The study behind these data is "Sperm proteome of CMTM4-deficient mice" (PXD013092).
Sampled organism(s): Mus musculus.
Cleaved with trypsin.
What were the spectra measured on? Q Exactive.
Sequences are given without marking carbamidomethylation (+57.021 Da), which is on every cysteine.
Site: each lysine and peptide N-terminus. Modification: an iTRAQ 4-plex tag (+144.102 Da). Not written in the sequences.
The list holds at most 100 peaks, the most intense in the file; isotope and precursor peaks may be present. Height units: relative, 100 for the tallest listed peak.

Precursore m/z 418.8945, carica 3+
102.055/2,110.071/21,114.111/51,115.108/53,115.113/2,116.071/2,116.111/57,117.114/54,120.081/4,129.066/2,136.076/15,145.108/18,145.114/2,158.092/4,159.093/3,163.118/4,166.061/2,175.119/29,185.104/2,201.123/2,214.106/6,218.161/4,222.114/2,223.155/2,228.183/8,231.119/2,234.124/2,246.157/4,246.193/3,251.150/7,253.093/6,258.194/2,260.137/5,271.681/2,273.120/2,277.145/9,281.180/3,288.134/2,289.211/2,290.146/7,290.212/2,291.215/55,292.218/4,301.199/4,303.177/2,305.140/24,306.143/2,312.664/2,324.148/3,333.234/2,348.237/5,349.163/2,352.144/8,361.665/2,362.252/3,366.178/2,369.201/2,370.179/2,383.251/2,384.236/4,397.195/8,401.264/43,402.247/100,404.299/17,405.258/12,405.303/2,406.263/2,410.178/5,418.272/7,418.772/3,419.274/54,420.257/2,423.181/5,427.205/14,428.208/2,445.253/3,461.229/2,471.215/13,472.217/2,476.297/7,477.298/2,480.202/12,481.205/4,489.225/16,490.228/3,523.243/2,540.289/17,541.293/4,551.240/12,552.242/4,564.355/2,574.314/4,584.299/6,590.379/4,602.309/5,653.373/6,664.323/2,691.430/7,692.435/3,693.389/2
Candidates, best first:
* CPSIILHDR, probability 99%
Modified residues: only the fixed ones | Precursor error: -4.4 ppm | Intensity explained: 46% | Cleavages seen: 7 of 8 | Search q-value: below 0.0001 | Taxon: Mus musculus | Measured neutral mass: 1253.662 Da | Stretches of unproven order: P2-S3
Ion assignments:
- 110.07: Imm-H
- 114.11: tag reporter
- 115.11: tag reporter
- 115.11: tag reporter
- 116.11: tag reporter
- 117.11: tag reporter
- 145.11: tag ion
- 158.09: y1-NH3
- 175.12: y1
- 214.11: y3++
- 273.12: y2-NH3
- 277.15: a1
- 290.15: y2
- 305.14: b1
- 306.14: b1 M+1
- 366.18: int LHD
- 410.18: y3-NH3
- 427.21: y3
- 428.21: y3 M+1
- 461.23: a3
- 471.22: b3-H2O
- 472.22: b3-H2O M+1
- 489.23: b3
- 490.23: b3 M+1
- 540.29: y4
- 541.29: y4 M+1
- 574.31: a4
- 584.30: b4-H2O
- 602.31: b4
- 653.37: y5